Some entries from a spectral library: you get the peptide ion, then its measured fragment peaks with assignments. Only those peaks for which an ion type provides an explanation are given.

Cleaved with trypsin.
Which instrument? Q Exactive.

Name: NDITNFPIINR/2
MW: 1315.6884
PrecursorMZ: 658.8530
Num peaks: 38
120.081 2 imm F
175.119 9 y1
183.150 2 int. PI-CO
197.129 2 int. IT-H2O
202.082 10 a2
211.144 4 int. PI
212.067 2 b2-H2O
213.051 2 b2-NH3
215.139 2 int. IT
216.099 3 int. TN
230.077 39 b2
272.137 3 y2-NH3
289.162 6 y2
315.168 1 a3
324.229 2 int. PII
325.151 3 b3-H2O
326.134 4 b3-NH3
341.219 1 int. IIN
343.161 18 b3
363.167 2 int. TNF
385.220 2 y3-NH3
402.246 6 y3
426.199 4 b4-H2O
427.181 1 b4-NH3
438.271 2 int. PIIN
444.209 4 b4
515.331 4 y4
595.356 7 y5-NH3
612.383 85 y5
688.296 1 b6-NH3
705.322 2 b6
742.427 3 y6-NH3
759.452 35 y6
856.471 6 y7-NH3
873.494 44 y7
957.516 9 y8-NH3
974.542 100 y8
1087.627 13 y9
Certainty: secure

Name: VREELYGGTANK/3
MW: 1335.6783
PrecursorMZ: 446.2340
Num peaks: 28
72.082 18 imm V
84.045 10 imm E-H2O
84.081 15 imm K-NH3
86.097 58 imm L/I
102.056 13 imm E
112.087 4 imm R-NH3
120.081 16 b2-NH3^2
129.102 28 y1-H2O
130.086 7 y1-NH3
136.076 100 imm Y
147.113 20 y1
186.088 4 int. AN
216.098 4 int. GGT
236.629 4 y5-H2O^2
239.151 6 b2-NH3
256.177 4 b2
261.156 12 y2
265.140 4 y6-H2O^2
315.166 12 y3-NH3
332.193 8 y3
385.219 5 b3
486.268 19 a4
490.262 7 y5
514.263 68 b4
529.273 4 y6-H2O
547.284 31 y6
599.351 28 a5
627.346 40 b5
Certainty: secure